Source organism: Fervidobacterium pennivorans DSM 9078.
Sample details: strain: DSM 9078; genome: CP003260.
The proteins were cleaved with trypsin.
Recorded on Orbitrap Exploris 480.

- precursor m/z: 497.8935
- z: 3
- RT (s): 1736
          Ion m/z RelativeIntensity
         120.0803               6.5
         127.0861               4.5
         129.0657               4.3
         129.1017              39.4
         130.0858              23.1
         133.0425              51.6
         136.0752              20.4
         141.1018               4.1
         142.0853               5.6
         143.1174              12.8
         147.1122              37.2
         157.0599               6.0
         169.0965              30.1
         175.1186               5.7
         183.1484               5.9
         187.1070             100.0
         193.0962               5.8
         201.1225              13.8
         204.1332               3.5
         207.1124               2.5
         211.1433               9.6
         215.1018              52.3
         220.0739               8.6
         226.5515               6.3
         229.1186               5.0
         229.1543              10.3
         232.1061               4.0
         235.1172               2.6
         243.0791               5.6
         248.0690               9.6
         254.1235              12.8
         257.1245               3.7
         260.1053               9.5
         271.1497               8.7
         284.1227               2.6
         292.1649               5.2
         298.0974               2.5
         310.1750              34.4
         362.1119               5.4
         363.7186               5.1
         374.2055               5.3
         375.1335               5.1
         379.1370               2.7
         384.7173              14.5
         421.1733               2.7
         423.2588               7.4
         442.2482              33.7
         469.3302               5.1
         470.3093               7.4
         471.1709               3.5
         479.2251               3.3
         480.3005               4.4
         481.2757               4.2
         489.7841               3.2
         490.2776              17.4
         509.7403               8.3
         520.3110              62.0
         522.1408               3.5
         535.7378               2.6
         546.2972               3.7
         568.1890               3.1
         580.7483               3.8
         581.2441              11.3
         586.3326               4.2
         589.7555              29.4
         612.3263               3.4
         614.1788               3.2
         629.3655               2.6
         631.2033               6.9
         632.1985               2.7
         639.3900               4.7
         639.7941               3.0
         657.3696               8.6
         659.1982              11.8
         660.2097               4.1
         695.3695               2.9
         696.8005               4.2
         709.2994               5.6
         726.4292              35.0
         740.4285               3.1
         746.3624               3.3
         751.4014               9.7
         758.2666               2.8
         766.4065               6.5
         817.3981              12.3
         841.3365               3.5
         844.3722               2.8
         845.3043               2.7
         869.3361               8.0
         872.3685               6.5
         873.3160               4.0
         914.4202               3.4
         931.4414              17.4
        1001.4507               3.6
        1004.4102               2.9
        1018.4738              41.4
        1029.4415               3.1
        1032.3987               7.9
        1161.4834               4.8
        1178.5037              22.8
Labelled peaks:
y1-18	129.10
y1-17	130.09
immonium C(cam)	133.04
immonium Y	136.08
y1	147.11
internal PL-28	183.15
a2	187.11
internal PL	211.14
b2	215.10
internal C(cam)S-28	220.07
internal HP	235.12
internal C(cam)S	248.07
internal VC(cam)	260.11
y2-18	292.16
internal C(cam)H	298.10
y2	310.18
internal C(cam)SN	362.11
internal PLY	374.21
internal DVC(cam)	375.13
y3	423.26
y8(2+)	509.74
y4	520.31
internal C(cam)SNC(cam)	522.14
y9-18(2+)	580.75
y9-17(2+)	581.24
y9(2+)	589.76
y5	657.37
y11(2+)	696.80
y6	817.40
y7-17	914.42
y7	931.44
y8-17	1001.45
y8	1018.47
y9-17	1161.48
y9	1178.50
Suggested sequence: VDVC(cam)SNC(cam)HPLYK
Posterior probability: 0.99
Modifications: carbamidomethylation on C4 and carbamidomethylation on C7; Theoretical neutral mass: 1490.6646 Da; Precursor mass error: -4.0 ppm; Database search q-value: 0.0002; Source protein: Large ribosomal subunit protein bL31 (rpmE, H9UAL5); Residues the ladder does not order: none